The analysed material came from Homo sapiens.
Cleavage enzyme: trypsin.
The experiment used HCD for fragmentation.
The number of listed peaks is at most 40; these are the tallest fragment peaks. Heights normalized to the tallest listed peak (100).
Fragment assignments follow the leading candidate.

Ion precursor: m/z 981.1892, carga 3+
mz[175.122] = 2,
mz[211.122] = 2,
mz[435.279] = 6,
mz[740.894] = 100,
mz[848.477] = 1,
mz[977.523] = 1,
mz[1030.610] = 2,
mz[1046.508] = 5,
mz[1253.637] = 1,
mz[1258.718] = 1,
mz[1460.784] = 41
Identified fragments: 175.122 = y1+, 435.279 = b4-H2O+, 1258.718 = y12+, 1460.784 = y14+
Suggested sequence: PVQKVLEDSDLKKSDIDEIVLVGGSTR at M+1 0.50 or PVQ[Deamidated]KVLEDSDLKKSDIDEIVLVGGSTR 0.10
A deamidated peptide is hard to tell from a heavier isotope of the unmodified one.
Precursor neutral mass: 2940.546 Da (M+1 peak)